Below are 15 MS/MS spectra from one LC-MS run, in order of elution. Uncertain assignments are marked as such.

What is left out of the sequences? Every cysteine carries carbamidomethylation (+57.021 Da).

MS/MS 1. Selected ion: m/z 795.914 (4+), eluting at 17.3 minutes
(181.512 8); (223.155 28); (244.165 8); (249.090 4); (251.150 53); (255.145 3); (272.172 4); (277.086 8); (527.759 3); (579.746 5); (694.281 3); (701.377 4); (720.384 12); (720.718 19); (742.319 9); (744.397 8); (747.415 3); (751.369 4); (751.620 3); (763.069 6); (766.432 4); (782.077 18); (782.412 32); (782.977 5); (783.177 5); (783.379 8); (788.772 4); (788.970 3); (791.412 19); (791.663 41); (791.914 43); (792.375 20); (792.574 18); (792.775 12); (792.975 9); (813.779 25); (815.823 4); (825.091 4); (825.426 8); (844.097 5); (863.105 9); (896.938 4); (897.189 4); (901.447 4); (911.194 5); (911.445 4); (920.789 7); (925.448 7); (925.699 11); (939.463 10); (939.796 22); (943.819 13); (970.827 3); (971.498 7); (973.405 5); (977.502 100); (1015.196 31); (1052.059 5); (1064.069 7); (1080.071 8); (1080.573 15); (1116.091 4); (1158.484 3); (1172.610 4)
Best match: HLTGSMDVGRPSTLRSPAQQAATASFAGLPR [60%]; other [40%]
Labelled peaks:
977.50  y29^3
251.15  b2
791.91  precursor-NH3^4+i
791.66  precursor-NH3^4
1015.20  y30^3
223.16  a2
813.78  y24^3
791.41  precursor-H2O^4
943.82  y28^3
742.32  b7
1064.07  y21^2
1172.61  y12-NH3
272.17  y2
255.15  y2-NH3
747.42  y7
527.76  b10^2

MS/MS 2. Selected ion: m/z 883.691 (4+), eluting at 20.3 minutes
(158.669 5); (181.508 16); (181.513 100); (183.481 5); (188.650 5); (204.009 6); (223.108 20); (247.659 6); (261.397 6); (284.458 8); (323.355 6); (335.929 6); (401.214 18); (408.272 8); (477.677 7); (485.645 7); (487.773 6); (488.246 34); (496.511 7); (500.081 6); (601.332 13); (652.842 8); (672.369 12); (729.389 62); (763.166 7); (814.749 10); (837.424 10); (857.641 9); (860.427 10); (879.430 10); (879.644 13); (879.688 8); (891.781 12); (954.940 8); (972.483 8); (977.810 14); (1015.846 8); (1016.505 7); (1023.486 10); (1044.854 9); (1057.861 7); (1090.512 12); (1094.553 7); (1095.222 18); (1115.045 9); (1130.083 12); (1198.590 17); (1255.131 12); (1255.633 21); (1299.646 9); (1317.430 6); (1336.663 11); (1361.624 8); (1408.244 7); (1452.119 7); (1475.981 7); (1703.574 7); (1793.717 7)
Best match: SYPESRPTTAPPDSPSKLQTSPAIYMGALSPER [90%]
Labelled peaks:
729.39  y7
488.25  y4
1255.63  b24^2+i
223.11  a2
401.21  y3
1198.59  b23^2
977.81  b28^3
601.33  y5
672.37  y6
1090.51  b10
1255.13  b24^2
1336.66  b25^2
814.75  y23^3
860.43  y8
879.43  precursor-NH3^4
1023.49  y9
879.69  precursor-NH3^4+i
652.84  y12^2
1094.55  y31^3

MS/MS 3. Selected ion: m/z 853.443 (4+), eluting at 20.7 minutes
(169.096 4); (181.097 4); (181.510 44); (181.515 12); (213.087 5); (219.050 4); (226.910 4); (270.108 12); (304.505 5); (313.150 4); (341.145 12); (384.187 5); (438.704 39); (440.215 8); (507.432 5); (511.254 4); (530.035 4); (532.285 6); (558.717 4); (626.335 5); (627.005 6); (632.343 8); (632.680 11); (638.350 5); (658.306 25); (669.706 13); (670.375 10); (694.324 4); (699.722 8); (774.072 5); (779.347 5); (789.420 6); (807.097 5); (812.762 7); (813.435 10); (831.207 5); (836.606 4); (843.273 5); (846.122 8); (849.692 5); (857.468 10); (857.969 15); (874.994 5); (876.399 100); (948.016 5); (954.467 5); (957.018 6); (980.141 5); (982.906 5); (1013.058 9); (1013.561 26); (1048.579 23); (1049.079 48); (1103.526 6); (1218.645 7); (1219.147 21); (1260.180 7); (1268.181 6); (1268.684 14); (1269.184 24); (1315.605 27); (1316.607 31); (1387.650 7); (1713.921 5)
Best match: IKPDITAPGHLLSANANPTLAPDGAVPSCGAGATR [60%]; other [40%]
Labelled peaks:
876.40  y9
1049.08  b21^2+i
438.70  y9^2
1316.61  y14+i
1315.61  y14
658.31  y14^2
1269.18  b26^2+2i
1048.58  b21^2
857.97  b17^2+i
1268.68  b26^2+i
341.15  APDG internal
270.11  PDG internal
857.47  b17^2
1013.06  b20^2
440.22  PDGAV internal
1218.65  b25^2
812.76  b25^3
1268.18  b26^2
532.29  y6
1103.53  y12
213.09  PD internal
1713.92  b17
384.19  ANPT internal
779.35  y8
313.15  NPT internal
169.10  AP internal

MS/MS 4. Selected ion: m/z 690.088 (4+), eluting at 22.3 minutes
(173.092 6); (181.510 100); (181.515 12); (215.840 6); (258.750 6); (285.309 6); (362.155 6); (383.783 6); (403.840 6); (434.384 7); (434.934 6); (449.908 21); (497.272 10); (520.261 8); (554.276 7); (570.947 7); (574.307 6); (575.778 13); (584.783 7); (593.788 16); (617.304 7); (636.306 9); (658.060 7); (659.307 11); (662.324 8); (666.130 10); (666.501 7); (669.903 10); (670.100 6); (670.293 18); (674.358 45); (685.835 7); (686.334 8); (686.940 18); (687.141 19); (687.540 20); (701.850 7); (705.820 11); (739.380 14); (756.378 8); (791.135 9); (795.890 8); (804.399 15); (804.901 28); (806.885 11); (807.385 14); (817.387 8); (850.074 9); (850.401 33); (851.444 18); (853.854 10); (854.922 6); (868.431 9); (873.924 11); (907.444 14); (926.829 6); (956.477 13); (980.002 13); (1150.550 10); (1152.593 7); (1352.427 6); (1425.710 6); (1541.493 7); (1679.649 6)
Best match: LPVAHMVCNQMEPVGDKPSLMTFR [90%]
Labelled peaks:
674.36  y12^2
804.90  y14^2+i
449.91  y12^3
851.44  y7
804.40  y14^2
575.78  b10^2
705.82  b12^2
497.27  PVGDK internal
1150.55  b10
636.31  b17^3
868.43  y15^2
795.89  y14-NH3^2
617.30  y16^3
554.28  y4
685.84  precursor-NH3^4

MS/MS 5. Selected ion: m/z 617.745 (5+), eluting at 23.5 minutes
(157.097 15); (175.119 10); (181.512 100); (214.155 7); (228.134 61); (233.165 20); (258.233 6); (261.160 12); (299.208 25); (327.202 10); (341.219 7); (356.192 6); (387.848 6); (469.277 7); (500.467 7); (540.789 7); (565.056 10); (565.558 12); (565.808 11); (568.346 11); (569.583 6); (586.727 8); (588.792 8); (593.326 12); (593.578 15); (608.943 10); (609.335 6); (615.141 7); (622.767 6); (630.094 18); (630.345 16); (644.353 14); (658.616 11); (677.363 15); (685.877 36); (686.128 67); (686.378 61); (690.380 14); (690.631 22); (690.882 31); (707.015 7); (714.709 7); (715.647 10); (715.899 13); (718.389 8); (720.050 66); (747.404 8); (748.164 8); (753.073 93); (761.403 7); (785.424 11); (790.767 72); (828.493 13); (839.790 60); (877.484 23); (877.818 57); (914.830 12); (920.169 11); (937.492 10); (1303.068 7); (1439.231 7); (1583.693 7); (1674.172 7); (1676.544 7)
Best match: VGAVQLFLVQRPGPTSFVVREEGSEVKR [90%]
Labelled peaks:
753.07  y20^3
790.77  y21^3
720.05  y19^3
228.13  b3
839.79  y22^3
877.82  y23^3+i
299.21  a4
877.48  y23^3
157.10  b2
677.36  y18^3
644.35  y11^2
828.49  b8
568.35  b6
920.17  y24^3
175.12  y1
327.20  b4
937.49  y17^2
341.22  VQL internal
761.40  y13^2
356.19  GAVQ internal

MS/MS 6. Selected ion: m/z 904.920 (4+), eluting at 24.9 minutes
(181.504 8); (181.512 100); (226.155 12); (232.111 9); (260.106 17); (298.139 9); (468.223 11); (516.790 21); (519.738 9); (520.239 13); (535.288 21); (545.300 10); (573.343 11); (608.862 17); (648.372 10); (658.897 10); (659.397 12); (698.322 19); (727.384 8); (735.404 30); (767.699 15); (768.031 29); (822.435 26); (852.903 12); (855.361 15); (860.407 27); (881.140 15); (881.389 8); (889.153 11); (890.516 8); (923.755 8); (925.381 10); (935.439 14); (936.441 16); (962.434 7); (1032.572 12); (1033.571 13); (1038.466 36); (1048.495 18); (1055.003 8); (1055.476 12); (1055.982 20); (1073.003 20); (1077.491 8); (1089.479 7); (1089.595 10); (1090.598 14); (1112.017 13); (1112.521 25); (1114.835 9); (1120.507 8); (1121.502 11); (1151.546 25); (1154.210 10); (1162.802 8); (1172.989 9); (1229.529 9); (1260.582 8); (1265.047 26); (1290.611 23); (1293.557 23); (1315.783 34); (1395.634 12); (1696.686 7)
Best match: SASNGKYCGIPSSNVDGDMKCDLAGPLSSLPAGYK [60%]; other [40%]
Labelled peaks:
1038.47  b10
735.40  y7
860.41  y25^3
822.44  y8
535.29  y5
516.79  y10^2
1090.60  y11+i
1033.57  y10+i
1032.57  y10
545.30  y11^2
648.37  y6
1089.60  y11
925.38  b9
519.74  b10^2

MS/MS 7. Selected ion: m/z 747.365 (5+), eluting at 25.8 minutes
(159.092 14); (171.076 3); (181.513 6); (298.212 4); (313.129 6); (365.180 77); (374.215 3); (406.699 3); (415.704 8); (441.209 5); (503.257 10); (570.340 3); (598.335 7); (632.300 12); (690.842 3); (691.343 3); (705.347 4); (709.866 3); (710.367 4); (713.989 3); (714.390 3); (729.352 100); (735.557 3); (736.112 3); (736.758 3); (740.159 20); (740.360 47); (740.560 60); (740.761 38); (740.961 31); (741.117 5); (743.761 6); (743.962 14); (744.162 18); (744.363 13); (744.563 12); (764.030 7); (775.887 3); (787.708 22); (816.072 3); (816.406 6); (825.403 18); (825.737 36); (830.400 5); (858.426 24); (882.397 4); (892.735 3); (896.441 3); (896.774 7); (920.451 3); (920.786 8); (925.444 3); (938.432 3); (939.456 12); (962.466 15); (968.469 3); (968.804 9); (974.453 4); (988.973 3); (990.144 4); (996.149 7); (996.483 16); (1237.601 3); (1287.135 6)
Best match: ALLYHPLVDCVHMTGGTATHDAIVWGSTPEEQAR [90%]
Labelled peaks:
729.35  y6
365.18  y6^2
825.74  b23^3+i
858.43  b24^3
787.71  b22^3
744.16  precursor-NH3^5+i
825.40  b23^3
743.96  precursor-NH3^5
159.09  imm W
744.36  precursor-NH3^5+2i
632.30  y5
939.46  b26^3
744.56  precursor-NH3^5+3i
503.26  y4
968.80  b27^3+i
415.70  y7^2
920.79  b25^3+i
598.34  b5
764.03  b21^3
743.76  precursor-H2O^5
1287.14  b24^2
830.40  y7
974.45  y9
298.21  b3
710.37  b12^2+i
1237.60  b23^2
570.34  a5
374.22  y3
925.44  y17-H2O^2
968.47  b27^3
920.45  b25^3
406.70  y7-H2O^2
709.87  b12^2

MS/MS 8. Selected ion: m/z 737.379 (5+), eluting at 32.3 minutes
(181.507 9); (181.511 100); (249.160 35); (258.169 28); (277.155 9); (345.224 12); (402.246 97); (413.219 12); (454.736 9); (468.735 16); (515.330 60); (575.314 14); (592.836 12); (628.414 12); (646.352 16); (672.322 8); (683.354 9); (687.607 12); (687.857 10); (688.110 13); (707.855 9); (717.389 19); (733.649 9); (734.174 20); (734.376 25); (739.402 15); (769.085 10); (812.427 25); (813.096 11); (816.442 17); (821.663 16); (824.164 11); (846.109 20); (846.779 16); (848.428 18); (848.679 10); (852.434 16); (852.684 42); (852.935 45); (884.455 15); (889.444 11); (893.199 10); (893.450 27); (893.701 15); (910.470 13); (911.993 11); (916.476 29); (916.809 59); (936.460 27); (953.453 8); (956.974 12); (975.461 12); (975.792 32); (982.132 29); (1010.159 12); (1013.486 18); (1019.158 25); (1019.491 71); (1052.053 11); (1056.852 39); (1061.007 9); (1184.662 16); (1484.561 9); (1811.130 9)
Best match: IYLRM[Oxidation]DQPNTALEHYTSALGAHPGDSSLLLGVAR [90%]
Labelled peaks:
402.25  y4
1019.49  b28^3+i
515.33  y5
916.81  y27^3+i
1056.85  b29^3
249.16  a2
916.48  y27^3
258.17  y5^2
936.46  b7
812.43  y24^3
1019.16  b28^3
846.11  y25^3
1184.66  y12
468.74  b7^2
628.41  y6
345.22  y3
592.84  y12^2
707.86  b12-H2O^2
277.16  b2
1061.01  b18^2

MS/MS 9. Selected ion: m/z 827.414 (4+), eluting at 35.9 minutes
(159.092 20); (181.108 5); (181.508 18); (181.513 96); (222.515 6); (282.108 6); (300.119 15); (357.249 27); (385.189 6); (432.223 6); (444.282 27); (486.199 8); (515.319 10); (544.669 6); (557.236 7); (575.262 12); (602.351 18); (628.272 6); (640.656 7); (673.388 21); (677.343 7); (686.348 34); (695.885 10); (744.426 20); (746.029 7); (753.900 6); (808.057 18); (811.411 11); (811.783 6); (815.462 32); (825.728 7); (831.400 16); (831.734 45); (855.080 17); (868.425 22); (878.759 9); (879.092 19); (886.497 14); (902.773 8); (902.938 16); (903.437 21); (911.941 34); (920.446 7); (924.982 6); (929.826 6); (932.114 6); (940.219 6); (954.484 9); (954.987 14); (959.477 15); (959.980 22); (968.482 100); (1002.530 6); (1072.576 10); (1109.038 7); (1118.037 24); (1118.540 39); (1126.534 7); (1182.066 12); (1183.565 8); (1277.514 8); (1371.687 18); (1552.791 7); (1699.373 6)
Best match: RPLQPLRPMSVDDDDSLPSDWAAAASASPLK [90%]
Labelled peaks:
968.48  b17^2
831.73  b22^3+i
1118.54  b20^2+i
686.35  y14^2
911.94  b16^2
815.46  y9
444.28  y4
357.25  y3
1118.04  b20^2
959.98  b17-H2O^2+i
868.43  b15^2
903.44  b16-H2O^2+i
673.39  y7
744.43  y8
159.09  imm W
879.09  b24^3+i
602.35  y6
1371.69  y14
855.08  b23^3
902.94  b16-H2O^2
831.40  b22^3
300.12  PSD internal
959.48  b17-H2O^2
886.50  y10
1072.58  y11
695.89  b12^2
515.32  y5
878.76  b24^3
486.20  PSDW internal
1109.04  b20-H2O^2
557.24  PSDWA internal
677.34  y14-H2O^2
282.11  PSD-H2O internal
628.27  PSDWAA internal

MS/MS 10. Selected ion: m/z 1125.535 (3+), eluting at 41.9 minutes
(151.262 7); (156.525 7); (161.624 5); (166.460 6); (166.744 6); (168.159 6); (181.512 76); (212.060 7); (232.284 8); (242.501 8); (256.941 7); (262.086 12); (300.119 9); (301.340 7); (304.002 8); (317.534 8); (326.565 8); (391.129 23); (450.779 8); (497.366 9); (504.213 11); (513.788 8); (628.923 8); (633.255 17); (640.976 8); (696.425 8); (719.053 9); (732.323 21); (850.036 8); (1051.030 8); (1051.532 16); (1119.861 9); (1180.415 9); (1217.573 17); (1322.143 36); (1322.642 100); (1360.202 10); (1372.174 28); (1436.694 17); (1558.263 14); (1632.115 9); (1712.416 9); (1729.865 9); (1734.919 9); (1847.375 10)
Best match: TCEIEVPIGCDFKPLHDTVSDTILGGESER [60%]; other [40%]
Labelled peaks:
1322.64  y24^2+i
1322.14  y24^2
391.13  b3
732.32  b6
633.26  b5
1051.53  y19^2+i
262.09  b2
504.21  b4
1119.86  precursor-NH3^3
1051.03  y19^2

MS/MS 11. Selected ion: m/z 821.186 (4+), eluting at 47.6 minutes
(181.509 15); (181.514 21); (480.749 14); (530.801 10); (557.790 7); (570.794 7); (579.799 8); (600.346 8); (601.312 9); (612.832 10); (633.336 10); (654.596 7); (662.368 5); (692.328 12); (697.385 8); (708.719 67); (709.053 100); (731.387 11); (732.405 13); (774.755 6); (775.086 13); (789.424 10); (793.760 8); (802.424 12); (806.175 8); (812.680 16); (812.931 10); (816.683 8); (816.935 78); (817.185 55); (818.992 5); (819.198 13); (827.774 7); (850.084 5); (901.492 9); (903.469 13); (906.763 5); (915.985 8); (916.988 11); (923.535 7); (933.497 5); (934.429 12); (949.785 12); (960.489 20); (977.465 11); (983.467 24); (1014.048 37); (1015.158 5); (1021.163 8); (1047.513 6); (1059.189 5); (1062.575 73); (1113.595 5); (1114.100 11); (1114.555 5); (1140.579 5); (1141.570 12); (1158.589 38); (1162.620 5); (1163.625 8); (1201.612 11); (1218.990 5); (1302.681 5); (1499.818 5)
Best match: YREIAVGNGPTPPVGFQVVVHYVAMTPNLR [90%]
Labelled peaks:
709.05  y19^3+i
816.94  precursor-NH3^4
1062.58  y19^2
708.72  y19^3
817.19  precursor-NH3^4+i
1158.59  b11
1014.05  y18^2
960.49  b9
480.75  b9^2
732.41  b6
775.09  y21^3+i
903.47  b8
802.42  y7
1141.57  b11-NH3
1201.61  y10
731.39  y6
789.42  b7
633.34  b5
901.49  y8
601.31  y10^2
600.35  y5
816.68  precursor-H2O^4
915.99  y16^2
793.76  y22^3
579.80  b11^2
570.79  b11-H2O^2
774.76  y21^3
1140.58  b11-H2O

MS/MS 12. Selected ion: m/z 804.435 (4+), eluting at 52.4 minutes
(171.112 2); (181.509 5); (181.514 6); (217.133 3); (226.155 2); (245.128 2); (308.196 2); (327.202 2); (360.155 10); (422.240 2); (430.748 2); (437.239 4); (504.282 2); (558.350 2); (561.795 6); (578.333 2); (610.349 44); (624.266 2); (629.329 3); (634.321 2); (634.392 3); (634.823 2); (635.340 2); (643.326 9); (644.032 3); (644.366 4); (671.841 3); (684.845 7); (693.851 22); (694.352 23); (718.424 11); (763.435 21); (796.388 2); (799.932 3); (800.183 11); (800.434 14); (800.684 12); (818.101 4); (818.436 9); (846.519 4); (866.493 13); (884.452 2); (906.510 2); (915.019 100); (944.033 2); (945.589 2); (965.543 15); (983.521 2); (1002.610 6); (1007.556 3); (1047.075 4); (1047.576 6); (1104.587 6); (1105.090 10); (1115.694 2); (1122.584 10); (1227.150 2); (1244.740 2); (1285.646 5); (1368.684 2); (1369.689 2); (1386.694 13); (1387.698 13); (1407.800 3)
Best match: KPTPPLEPFDYTPPNIYELGVKPSLFVR [98%]
Labelled peaks:
915.02  y16^2
610.35  y16^3
694.35  b12^2+i
693.85  b12^2
763.44  b7
965.54  y17^2
800.43  precursor-NH3^4+i
1387.70  b12+i
866.49  y15^2
1386.69  b12
800.68  precursor-NH3^4+2i
800.18  precursor-NH3^4
718.42  y6
1105.09  y19^2+i
360.16  PFD internal
1122.58  b10
643.33  b11^2
818.44  y21^3+i
684.85  b12-H2O^2
1047.58  y18^2+i
1002.61  y9
1104.59  y19^2
561.80  b10^2
1285.65  b11
818.10  y21^3
644.37  y17^3+i
437.24  PPLE internal
1047.08  y18^2
846.52  y7
634.39  b6
799.93  precursor-H2O^4
644.03  y17^3
217.13  PF-CO internal
1407.80  y12
1007.56  b9
1115.69  y10
430.75  b8^2
634.82  b11-H2O^2+i
422.24  PPNI internal
906.51  y16-NH3^2
558.35  y10^2
245.13  PF internal
504.28  b9^2
634.32  b11-H2O^2
1369.69  b12-H2O+i
327.20  b3
226.16  b2
624.27  PFDYT internal
1244.74  y11
1368.68  b12-H2O
308.20  PPL internal
635.34  PTPPLE internal
171.11  LG internal
945.59  y8

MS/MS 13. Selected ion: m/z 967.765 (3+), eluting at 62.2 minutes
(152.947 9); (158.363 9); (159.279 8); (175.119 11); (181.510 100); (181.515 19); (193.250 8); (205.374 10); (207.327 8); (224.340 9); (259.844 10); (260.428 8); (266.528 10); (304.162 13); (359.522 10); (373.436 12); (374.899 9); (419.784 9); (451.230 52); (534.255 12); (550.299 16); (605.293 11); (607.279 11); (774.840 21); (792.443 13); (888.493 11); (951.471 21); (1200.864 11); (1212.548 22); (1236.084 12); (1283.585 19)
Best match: YGEALAYSPDFFDAAANM[Oxidation]CQLVFER [90%]
Labelled peaks:
451.23  y3
1212.55  y9
951.47  y7
1283.59  y10
550.30  y4
304.16  y2
534.26  b5
605.29  b6
175.12  y1

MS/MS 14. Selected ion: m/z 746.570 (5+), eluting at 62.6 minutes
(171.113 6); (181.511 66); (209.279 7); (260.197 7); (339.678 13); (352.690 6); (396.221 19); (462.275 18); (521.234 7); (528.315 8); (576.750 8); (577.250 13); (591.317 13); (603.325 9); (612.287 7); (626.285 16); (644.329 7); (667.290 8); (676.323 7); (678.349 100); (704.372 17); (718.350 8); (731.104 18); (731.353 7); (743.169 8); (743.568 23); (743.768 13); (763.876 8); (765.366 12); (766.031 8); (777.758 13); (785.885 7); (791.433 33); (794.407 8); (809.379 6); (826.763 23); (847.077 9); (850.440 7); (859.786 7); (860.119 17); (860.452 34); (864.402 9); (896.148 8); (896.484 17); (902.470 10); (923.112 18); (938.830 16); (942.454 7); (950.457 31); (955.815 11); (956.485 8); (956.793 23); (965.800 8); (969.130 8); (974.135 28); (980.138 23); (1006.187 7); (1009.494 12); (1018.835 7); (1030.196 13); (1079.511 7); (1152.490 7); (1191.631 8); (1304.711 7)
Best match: AFREVTCCQVVIQHIEDAHMLLDTAISEAMLK [90%]
Labelled peaks:
678.35  y6
860.45  y23^3+2i
791.43  y7
826.76  y22^3
980.14  b25^3
396.22  y7^2
462.28  y4
860.12  y23^3+i
704.37  b6
626.29  b10^2
339.68  y6^2
591.32  y5
765.37  b19^3
955.82  y25^3
902.47  y24^3
603.33  b5
864.40  b7
576.75  b9^2
1191.63  y11
743.17  precursor-NH3^5
260.20  y2
1304.71  y12
859.79  y23^3
1152.49  b9
352.69  b6^2

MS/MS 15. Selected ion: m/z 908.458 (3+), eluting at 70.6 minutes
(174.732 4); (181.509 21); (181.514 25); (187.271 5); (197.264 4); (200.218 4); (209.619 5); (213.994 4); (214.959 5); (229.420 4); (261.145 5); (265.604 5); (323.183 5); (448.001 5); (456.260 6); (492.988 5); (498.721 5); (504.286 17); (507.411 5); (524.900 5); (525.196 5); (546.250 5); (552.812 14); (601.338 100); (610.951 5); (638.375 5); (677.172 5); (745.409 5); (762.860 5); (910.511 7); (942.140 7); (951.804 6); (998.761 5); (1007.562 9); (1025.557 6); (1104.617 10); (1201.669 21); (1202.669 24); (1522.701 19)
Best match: YPLAFDWDLGCLAPPPPPGLAATQR [60%]; other [40%]
Labelled peaks:
601.34  y12^2
1202.67  y12+i
1201.67  y12
1522.70  b13
504.29  y10^2
552.81  y11^2
1104.62  y11
1007.56  y10
910.51  y9

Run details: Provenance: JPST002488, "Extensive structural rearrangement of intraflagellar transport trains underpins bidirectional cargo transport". Sample species: Chlamydomonas reinhardtii. Sample conditions: strain: CC-4422 (dhc1b-3, mt+); genotype: dhc1b-3 temperature-sensitive dynein-2 heavy chain mutant; material: cilia; treatment: 34 °C for 10 hours, in situ DSSO cross-linking; medium: Tris-acetate-phosphate (TAP); extract: DSSO cross-linked peptides, size exclusion chromatography fraction; fraction: SEC A4. The enzyme used for digestion was trypsin. Acquisition was done on Orbitrap Eclipse.